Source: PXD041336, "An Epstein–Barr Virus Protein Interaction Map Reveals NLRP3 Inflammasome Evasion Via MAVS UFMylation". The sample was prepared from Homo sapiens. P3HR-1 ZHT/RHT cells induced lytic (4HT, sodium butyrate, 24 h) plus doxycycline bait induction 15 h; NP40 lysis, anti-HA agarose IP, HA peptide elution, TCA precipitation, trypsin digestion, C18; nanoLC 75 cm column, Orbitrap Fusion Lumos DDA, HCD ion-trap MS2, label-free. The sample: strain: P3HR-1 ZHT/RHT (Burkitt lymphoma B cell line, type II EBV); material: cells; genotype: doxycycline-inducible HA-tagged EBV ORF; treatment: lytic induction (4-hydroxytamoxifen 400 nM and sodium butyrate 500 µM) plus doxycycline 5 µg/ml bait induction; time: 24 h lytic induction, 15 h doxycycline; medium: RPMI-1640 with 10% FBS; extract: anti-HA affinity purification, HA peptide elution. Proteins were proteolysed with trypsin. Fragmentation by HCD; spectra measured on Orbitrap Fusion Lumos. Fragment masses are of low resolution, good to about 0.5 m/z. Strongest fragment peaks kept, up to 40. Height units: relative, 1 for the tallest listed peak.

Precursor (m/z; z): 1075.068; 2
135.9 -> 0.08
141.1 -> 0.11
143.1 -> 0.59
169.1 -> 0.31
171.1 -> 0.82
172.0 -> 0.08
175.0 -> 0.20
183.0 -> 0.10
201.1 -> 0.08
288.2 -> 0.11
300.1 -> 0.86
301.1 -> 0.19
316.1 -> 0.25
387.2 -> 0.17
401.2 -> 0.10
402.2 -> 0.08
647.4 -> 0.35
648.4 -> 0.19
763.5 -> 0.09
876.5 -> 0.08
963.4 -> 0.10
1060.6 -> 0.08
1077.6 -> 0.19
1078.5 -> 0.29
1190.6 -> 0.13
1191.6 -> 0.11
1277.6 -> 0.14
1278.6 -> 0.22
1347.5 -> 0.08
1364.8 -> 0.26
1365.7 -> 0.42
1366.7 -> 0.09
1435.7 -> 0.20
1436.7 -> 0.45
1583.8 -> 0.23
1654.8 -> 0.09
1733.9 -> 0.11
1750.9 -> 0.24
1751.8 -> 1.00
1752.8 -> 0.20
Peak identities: y1 (175.0) | y2 (288.2) | y3 (401.2) | y5 (647.4) | y7 (876.5) | y8 (963.4) | y9 (1077.6) | y10 (1190.6) | y11 (1277.6) | y12 (1364.8) | y13 (1435.7) | y16 (1750.9) | b2 (171.1) | b3 (300.1) | y9-NH3 (1060.6) | y16-NH3 (1733.9) | b16-H2O (1583.8) | a2 (143.1) | y5 isotope (648.4) | y10 isotope (1191.6)
Sequences that fit:
#1 AVEVPAFASSLNSNDVFLLR [high]
Mods: none
Backbone bonds with an ion: 14 of 19
Protein: Advillin (AVIL, O75366)
Position in protein: 527-546
Observed mass: 2148.121 Da
Residues the ladder does not order: A1-V2, P5-F7, N14-D15, V16-F17